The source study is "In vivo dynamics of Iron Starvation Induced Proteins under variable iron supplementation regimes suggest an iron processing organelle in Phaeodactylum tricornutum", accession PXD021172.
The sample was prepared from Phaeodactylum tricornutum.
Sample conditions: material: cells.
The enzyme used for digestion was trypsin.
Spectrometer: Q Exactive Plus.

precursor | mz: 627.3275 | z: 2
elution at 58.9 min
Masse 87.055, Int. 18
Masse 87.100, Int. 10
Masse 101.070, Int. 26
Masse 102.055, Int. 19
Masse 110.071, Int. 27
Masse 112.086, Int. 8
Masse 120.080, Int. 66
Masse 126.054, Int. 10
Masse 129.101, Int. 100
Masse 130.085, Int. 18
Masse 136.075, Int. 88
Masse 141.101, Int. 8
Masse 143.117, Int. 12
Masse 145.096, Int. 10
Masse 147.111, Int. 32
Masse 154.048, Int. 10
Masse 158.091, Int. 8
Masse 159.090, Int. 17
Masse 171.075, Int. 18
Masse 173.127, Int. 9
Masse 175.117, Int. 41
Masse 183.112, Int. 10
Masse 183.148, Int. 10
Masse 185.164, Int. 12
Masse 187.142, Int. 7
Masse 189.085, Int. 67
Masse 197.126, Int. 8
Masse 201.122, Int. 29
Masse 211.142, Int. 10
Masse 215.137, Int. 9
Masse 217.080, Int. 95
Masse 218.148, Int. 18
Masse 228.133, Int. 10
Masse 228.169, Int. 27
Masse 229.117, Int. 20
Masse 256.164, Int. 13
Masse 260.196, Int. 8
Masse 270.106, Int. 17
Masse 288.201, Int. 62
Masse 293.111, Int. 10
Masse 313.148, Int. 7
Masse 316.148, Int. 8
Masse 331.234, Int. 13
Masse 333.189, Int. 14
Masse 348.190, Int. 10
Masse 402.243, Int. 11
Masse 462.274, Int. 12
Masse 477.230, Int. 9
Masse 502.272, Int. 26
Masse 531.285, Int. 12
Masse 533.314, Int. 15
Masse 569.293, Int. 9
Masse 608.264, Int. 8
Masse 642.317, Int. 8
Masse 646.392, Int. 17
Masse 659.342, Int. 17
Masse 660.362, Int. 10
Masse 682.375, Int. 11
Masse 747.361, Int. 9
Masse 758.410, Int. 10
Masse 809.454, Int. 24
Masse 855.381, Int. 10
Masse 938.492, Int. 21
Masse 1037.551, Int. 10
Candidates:
1) SEVEYLAMLAK, 0.99
Molecular formula: C56H92N12O18S
Intensity explained: 47%
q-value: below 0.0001
Protein's organism: Phaeodactylum tricornutum
Measured neutral mass: 1252.640 Da
Order taken from the database: S1-E2
Interpreted peaks: immonium E at 102.06 | y(1)-H2O at 129.10 | y(1)-NH3 at 130.09 | immonium Y at 136.08 | y(1) at 147.11 | a(2) at 189.09 | y(2)-NH3 at 201.12 | b(2) at 217.08 | y(2) at 218.15 | b(3) at 316.15 | y(3) at 331.23 | internal-YLA at 348.19 | y(4) at 462.27 | internal-EYLA at 477.23 | y(5) at 533.31 | b(5) at 608.26 | y(6) at 646.39 | y(7) at 809.45 | y(8) at 938.49 | y(9) at 1037.55